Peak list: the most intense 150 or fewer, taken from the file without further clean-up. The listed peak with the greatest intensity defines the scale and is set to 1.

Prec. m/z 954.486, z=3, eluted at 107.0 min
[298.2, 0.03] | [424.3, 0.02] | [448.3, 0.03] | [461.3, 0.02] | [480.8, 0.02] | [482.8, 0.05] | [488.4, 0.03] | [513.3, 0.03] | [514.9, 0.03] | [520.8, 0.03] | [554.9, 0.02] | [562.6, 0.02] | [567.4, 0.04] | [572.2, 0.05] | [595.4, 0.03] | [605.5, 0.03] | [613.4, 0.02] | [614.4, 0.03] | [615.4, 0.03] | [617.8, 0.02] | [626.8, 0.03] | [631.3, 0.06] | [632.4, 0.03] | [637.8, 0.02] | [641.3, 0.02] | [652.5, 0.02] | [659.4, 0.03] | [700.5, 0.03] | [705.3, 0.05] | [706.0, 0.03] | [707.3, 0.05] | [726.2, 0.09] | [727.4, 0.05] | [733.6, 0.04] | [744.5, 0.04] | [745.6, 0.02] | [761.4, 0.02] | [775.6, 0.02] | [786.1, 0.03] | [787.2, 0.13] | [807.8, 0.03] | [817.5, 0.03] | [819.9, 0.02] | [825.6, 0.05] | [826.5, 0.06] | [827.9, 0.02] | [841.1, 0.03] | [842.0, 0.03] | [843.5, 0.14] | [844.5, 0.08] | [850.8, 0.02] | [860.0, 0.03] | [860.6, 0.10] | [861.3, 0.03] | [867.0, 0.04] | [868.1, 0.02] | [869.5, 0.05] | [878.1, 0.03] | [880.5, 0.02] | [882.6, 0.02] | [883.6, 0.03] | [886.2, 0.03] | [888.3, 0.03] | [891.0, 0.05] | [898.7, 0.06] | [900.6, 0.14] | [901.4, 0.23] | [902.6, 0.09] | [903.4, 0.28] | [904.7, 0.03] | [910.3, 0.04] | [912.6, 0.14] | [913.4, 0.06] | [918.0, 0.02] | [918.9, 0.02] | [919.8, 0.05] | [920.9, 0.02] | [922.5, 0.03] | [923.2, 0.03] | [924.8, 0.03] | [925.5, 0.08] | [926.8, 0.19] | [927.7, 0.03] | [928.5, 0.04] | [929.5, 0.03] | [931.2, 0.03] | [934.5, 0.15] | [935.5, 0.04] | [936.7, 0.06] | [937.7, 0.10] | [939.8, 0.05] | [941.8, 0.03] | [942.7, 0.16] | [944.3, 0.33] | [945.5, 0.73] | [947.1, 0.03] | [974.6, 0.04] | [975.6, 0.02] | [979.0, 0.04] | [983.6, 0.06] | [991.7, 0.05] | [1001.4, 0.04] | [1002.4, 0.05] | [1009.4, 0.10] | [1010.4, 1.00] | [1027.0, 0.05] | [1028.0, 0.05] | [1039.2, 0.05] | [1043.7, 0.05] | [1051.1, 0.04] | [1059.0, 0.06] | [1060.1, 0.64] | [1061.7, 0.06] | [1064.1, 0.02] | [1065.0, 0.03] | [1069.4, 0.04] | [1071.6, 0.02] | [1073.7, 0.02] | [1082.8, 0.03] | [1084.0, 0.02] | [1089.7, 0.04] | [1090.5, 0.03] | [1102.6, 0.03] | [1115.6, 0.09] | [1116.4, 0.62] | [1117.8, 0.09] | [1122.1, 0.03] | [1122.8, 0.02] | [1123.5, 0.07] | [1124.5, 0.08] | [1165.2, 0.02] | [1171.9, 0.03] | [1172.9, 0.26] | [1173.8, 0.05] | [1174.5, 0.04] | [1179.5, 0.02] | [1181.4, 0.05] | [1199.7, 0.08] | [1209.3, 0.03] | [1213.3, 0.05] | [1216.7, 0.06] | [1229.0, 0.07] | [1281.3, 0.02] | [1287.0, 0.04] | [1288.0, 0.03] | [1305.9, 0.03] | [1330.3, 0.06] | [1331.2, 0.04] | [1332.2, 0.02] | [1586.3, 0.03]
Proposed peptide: TTSDLLLVMSNLYSLNAGSLTM(+15.99)SEKR via the M+1 peak - probable
Elemental formula: C121H206N32O43S2; Calculated mass: 2859.4358 Da; Matched intensity: 13%; Bonds covered: 7 of 25; Protein: UTP--glucose-1-phosphate uridylyltransferase (Ugp2, Q91ZJ5); Residues: 397-422
Peaks accounted for:
y17 2+	944.3
b8 or y15 2+	843.5
y16 2+	900.6
y14 2+	787.2
y18 2+	1009.4
b13 2+ or b7-H2O	726.2
y20 2+	1115.6
b10	1061.7
b6	631.3
b7	744.5
b9	974.6
b6 13C	632.4
b9 13C	975.6
b7 13C	745.6
y7	880.5

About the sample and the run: The sample comes from Mus musculus. Protease used: trypsin. Peptides were fragmented with CID and the spectra were recorded on LTQ Orbitrap Elite. Fragment masses are of low resolution, good to about 0.5 m/z.